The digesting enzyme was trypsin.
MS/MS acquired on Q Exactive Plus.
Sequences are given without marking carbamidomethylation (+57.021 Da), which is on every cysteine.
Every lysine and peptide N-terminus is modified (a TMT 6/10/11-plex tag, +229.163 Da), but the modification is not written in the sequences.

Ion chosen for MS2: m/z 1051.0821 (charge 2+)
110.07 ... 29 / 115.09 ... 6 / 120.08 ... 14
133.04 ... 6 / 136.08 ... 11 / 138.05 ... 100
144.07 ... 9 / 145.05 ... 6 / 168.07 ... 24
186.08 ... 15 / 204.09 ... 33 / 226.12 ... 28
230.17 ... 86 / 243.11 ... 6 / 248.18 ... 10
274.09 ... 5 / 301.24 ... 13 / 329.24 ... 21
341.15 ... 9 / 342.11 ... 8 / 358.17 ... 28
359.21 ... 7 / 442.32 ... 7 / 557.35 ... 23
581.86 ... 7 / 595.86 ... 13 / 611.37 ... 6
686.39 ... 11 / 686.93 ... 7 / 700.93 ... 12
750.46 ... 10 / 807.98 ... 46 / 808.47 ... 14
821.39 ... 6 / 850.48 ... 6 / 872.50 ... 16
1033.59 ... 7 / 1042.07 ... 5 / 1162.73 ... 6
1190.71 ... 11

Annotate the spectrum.
358.17 is y3 +PQN; 329.24 is b1 +V; 442.32 is b2 +L; 557.35 is b3 +D; 686.39 is b4 +E; 1190.71 is b6 +FK; 700.93 is b8^2 +PL; 750.46 is b9^2 +V; 807.98 is b10^2 +D; 872.50 is b11^2 +E; 243.11 is y2-18; 341.15 is y3-17; 301.24 is a1; 1042.07 is precursor-18^2; 120.08 is imm. F; 230.17 is whole tag

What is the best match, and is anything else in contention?
#1 VLDEFKPLVDEPQN | 99%

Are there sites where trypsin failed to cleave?
No, none.

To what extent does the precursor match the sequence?
The calculated m/z equals 1051.0827; accordingly, the error equals -0.6 ppm.

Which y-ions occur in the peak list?
y3.